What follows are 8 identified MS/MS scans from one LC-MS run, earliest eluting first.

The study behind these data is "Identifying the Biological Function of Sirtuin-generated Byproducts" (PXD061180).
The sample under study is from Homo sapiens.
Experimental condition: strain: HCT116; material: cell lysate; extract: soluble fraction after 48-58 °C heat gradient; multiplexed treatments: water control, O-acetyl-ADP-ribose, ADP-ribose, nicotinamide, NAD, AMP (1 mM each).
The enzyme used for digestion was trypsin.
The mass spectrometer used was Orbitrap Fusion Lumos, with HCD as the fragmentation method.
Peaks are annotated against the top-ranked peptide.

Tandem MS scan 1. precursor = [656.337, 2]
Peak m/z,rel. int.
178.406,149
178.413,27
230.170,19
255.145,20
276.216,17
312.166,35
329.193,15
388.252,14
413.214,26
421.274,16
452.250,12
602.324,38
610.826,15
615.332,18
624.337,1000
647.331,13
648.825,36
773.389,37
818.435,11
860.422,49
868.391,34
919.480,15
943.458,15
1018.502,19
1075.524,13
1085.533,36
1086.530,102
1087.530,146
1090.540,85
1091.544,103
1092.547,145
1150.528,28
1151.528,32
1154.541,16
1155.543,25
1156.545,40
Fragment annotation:
624.337: precursor-CH4SO++
860.422: y10+
773.389: y9+
312.166: y3-NH3+
413.214: y4-NH3+
255.145: y2-NH3+
329.193: y3+
919.480: b8-CH4SO+
647.331: precursor-H2O++
452.250: b1+
818.435: b7-CH4SO+
Candidates:
1. (tmtpro)-M(ox)SGGASATGPR, 0.90
Bonds covered: 3 of 10
Protein match: Ubiquitin carboxyl-terminal hydrolase 19 (USP19, O94966)
Position in protein: 1-11

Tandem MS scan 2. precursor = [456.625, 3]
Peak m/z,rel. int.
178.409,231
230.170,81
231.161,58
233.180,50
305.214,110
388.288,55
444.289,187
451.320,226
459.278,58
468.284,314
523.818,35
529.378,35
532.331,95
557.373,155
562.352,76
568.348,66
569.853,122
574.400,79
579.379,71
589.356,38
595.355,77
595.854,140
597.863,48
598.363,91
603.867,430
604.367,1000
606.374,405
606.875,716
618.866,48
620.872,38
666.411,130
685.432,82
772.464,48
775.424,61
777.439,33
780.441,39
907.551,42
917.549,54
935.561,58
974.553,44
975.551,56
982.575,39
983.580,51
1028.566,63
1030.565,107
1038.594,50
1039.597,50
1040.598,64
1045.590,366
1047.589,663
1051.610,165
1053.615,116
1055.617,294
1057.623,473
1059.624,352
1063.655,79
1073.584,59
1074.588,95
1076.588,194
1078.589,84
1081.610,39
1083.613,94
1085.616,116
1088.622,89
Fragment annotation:
451.320: y1+
557.373: b2-NH3+
666.411: y4+
305.214: intact tag
685.432: b3-NH3+
574.400: b2+
562.352: y3-NH3+
579.379: y3+
459.278: b6++
917.549: b6+
772.464: b4-NH3+
777.439: y5-NH3+
Candidates:
1. (tmtpro)-IRQSGAK(tmtpro), 0.85
Bonds covered: 4 of 6
Protein match: Pre-mRNA cleavage complex 2 protein Pcf11 (PCF11, O94913)
Position in protein: 521-527

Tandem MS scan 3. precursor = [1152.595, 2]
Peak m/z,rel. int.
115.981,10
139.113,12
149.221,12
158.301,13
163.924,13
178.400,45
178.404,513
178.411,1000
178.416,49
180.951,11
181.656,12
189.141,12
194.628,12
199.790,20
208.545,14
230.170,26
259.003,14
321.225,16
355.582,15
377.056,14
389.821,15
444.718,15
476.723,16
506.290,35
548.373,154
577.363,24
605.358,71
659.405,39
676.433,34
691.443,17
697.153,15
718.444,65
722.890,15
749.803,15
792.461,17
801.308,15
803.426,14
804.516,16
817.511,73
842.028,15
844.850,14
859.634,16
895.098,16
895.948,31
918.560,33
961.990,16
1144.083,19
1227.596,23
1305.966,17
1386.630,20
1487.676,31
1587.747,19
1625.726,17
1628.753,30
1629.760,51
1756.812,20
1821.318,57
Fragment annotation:
548.373: y2+
817.511: b6+
605.358: b4+
718.444: b5+
1629.760: b13+ M+1
659.405: y3-NH3+
506.290: b3+
676.433: y3+
918.560: b7+
1487.676: y10+
1628.753: b13+
577.363: a4+
1386.630: y9+
1756.812: b14+
1144.083: precursor-NH3++
Candidates:
1. (tmtpro)-GGSVLVTC(cam)STSC(cam)DQPK(tmtpro), 0.90
Bonds covered: 7 of 15
Protein match: Intercellular adhesion molecule 1 (ICAM1, P05362)
Position in protein: 41-56

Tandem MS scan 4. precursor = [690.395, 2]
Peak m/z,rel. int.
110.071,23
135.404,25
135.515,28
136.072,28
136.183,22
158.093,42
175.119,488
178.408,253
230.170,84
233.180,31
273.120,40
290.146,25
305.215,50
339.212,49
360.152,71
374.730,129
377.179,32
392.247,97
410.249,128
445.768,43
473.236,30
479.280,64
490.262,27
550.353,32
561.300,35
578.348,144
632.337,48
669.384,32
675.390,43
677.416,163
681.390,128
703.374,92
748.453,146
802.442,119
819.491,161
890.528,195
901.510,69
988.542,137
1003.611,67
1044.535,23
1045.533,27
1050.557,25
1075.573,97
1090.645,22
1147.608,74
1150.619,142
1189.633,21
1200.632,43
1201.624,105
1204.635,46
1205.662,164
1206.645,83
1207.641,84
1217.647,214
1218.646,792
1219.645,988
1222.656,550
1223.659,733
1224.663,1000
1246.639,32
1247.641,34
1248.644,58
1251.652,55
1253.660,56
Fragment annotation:
175.119: y1+
890.528: b7+
1205.662: b10+
677.416: b4+
819.491: b6+
748.453: b5+
578.348: b3+
988.542: y10+
681.390: precursor-H2O++
802.442: y8+
392.247: b1+
703.374: y7+
360.152: y3-NH3+
901.510: y9+
1003.611: b8+
479.280: b2+
305.215: intact tag
632.337: y6+
158.093: y1-NH3+
273.120: y2-NH3+
561.300: y5+
550.353: a3+
377.179: y3+
473.236: y4-NH3+
490.262: y4+
290.146: y2+
1090.645: b9+
Candidates:
1. (tmtpro)-SSVVAAALSDR, 0.99
Bonds covered: 10 of 10
Protein match: Fanconi anemia group B protein (FANCB, Q8NB91)
Position in protein: 795-805

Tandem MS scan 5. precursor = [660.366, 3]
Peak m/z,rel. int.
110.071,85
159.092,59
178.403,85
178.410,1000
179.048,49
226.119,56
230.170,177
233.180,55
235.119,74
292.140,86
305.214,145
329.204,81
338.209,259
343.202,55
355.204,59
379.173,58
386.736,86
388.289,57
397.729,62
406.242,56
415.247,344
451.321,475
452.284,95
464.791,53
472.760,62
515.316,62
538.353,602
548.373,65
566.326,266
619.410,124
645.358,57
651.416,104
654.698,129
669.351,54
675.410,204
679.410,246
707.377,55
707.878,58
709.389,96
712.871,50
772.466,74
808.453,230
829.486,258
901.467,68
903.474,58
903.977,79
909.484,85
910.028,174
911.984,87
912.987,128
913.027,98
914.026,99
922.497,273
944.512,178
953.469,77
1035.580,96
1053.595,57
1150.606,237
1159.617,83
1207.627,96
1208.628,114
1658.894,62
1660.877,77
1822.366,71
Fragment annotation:
538.353: y2+
451.321: y1+
415.247: y5++
922.497: b5+
566.326: b2+
338.209: y3++
829.486: y5+
679.410: b3+
1150.606: b7+
808.453: b4+
675.410: y3+
944.512: y6+
305.214: intact tag
654.698: precursor-NH3+++
1208.628: b8+ M+1
651.416: a3+
1035.580: b6+
1207.627: b8+
452.284: b1+
292.140: internal GPH
386.736: y4++
110.071: H immonium
329.204: y3-H2O++
772.466: y4+
235.119: internal PH
472.760: y6++
379.173: internal GPHS
406.242: y5-H2O++
Candidates:
1. (tmtpro)-FNIENIDGPHSK(tmtpro), 0.99
Bonds covered: 11 of 11
Protein match: NOP protein chaperone 1 (NOPCHAP1, Q8N5I9)
Position in protein: 98-109

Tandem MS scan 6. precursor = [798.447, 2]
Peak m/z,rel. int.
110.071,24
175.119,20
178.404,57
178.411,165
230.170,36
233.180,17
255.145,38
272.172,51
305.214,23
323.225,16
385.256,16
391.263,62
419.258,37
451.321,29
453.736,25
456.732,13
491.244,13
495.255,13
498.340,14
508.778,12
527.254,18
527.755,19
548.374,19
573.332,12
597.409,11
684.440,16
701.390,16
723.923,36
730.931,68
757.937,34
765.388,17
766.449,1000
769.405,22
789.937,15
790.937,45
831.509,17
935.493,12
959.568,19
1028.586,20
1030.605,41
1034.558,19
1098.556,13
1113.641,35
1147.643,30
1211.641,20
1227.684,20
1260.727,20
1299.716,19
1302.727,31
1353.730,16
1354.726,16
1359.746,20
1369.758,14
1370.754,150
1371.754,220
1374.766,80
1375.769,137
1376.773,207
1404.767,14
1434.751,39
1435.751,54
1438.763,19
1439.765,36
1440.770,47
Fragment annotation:
766.449: precursor-CH4SO++
391.263: a1+
272.172: y2+
1030.605: y9+
255.145: y2-NH3+
419.258: b1+
1113.641: y10-CH4SO+
1147.643: b8-CH4SO+
305.214: intact tag
1260.727: b9-CH4SO+
175.119: y1+
1211.641: b8+
1034.558: b7-CH4SO+
959.568: y8+
831.509: y7+
765.388: b4+
684.440: y6+
385.256: y3+
701.390: b4-CH4SO+
789.937: precursor-NH3++
498.340: y4+
1098.556: b7+
573.332: b3-CH4SO+
935.493: b6-CH4SO+
597.409: y5+
Candidates:
1. (tmtpro)-NM(ox)AQFSVLLPR, 0.90
Bonds covered: 10 of 10
Protein match: S-methyl-5'-thioadenosine phosphorylase (MTAP, Q13126)
Position in protein: 272-282

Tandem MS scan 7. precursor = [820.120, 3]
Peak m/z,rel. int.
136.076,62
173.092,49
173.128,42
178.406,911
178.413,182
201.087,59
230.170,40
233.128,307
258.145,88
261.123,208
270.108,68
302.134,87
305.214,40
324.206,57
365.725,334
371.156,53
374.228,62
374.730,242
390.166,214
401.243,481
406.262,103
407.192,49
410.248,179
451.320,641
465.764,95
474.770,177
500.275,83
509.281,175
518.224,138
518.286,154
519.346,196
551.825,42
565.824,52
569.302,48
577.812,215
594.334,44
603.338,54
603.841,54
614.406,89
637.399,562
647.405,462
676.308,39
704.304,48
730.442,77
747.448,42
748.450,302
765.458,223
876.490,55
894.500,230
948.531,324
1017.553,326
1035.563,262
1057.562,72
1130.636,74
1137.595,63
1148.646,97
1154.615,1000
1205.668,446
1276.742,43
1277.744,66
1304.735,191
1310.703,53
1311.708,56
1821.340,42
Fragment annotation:
1154.615: y6+
451.320: y1+
637.399: y2+
647.405: b3+
1205.668: b9+
1017.553: b7-H2O+
948.531: b6+
233.128: internal PY-CO
748.450: b4+
1035.563: b7+
894.500: y4+
765.458: y3+
577.812: y6++
390.166: internal PYE
261.123: internal PY
519.346: b2+
1304.735: b10+
518.224: internal PYEQ
406.262: b1+
1148.646: b8+
258.145: internal SLG
302.134: internal TAE
730.442: b4-H2O+
1130.636: b8-H2O+
1057.562: y5+
1277.744: a10+ M+1
1137.595: y6-NH3+
136.076: Y immonium
201.087: internal AE
1311.708: y8+ M+1
876.490: y4-H2O+
1310.703: y8+
173.092: internal TA
704.304: internal PYEQW
569.302: y6-NH3++
1276.742: a10+
747.448: y3-H2O+
305.214: intact tag
Candidates:
1. (tmtpro)-TIQTAESLGVPYEQWK(tmtpro), 0.99
Bonds covered: 14 of 15
Protein match: 6-phosphofructo-2-kinase/fructose-2,6-bisphosphatase 2 (PFKFB2, O60825)
Position in protein: 307-322

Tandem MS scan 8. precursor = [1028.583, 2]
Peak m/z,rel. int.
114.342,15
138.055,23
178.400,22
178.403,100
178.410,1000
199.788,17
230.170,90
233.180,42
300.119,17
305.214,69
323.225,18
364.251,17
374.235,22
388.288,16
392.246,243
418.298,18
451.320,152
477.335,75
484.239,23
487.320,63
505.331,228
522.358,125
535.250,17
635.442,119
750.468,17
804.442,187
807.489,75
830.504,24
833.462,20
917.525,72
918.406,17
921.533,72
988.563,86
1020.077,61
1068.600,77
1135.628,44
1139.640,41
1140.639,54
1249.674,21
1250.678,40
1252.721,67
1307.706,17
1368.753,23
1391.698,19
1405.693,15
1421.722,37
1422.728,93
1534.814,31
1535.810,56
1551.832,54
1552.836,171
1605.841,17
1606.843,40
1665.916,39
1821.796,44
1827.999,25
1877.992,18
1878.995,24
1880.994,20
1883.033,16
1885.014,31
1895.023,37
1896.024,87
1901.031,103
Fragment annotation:
392.246: b1+
505.331: b2+
804.442: b5+
451.320: y1+
522.358: y2+
635.442: y3+
988.563: b7+
1068.600: y7+
807.489: y5+
477.335: a2+
921.533: y6+
917.525: b6+
305.214: intact tag
1252.721: y9+
487.320: b2-H2O+
1020.077: precursor-NH3++
1535.810: b12+ M+1
1551.832: y12+
1140.639: y8+ M+1
1135.628: b8+
1139.640: y8+
1421.722: b11+
1534.814: b12+
484.239: internal PSDLA
1249.674: b9+
364.251: a1+
300.119: internal PSD
750.468: y4+
1605.841: b13+
Candidates:
1. (tmtpro)-SLPSDLAFNGDLAK(tmtpro), 0.99
Bonds covered: 11 of 13
Protein match: 182 kDa tankyrase-1-binding protein (TNKS1BP1, Q9C0C2)
Position in protein: 244-257